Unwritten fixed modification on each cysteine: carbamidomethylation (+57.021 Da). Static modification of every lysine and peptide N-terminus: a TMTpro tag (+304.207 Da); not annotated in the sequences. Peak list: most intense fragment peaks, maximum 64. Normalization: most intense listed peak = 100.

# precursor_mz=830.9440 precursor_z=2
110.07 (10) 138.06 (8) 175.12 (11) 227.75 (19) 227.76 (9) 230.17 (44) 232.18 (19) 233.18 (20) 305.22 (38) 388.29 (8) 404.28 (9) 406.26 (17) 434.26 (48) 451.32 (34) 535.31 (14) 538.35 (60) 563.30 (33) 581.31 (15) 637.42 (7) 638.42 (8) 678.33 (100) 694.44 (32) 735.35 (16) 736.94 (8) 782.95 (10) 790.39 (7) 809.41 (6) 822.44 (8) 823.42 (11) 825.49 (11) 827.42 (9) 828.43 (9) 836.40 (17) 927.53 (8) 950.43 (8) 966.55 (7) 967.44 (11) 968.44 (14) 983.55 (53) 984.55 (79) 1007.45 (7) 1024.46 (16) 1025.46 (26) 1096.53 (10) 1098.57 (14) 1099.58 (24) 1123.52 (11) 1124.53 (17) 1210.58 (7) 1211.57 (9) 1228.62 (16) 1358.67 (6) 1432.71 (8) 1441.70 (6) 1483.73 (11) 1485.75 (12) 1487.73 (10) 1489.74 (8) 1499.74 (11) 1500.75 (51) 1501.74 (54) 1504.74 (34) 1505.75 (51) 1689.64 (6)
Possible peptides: {"EEN(deam)GTMGVSK": 0.99}
Modifications: deamidation on N3
Molecular formula: C57[13C]14H119N13[15N]4O25S
Precursor error: +6.0 ppm
Bond coverage: 9 of 9
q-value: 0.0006
From protein: THO complex subunit 2 (THOC2, Q8NI27)
Location: 1502-1511
Neutral mass: 1659.873 Da
Peak labels: 451.32 [y1]; 538.35 [y2]; 637.42 [y3]; 694.44 [y4]; 825.49 [y5]; 983.55 [y7]; 1098.57 [y8]; 434.26 [b1]; 563.30 [b2]; 678.33 [b3]; 735.35 [b4]; 836.40 [b5]; 967.44 [b6]; 1024.46 [b7]; 1123.52 [b8]; 406.26 [a1]; 535.31 [a2]; 822.44 [prec-NH3^2+]; 305.22 [intact tag]

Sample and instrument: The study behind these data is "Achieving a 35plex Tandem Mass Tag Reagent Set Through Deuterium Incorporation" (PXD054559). Organism: Homo sapiens. Recorded for this sample: material: cells. Enzyme: trypsin. Precursor fragmentation: HCD.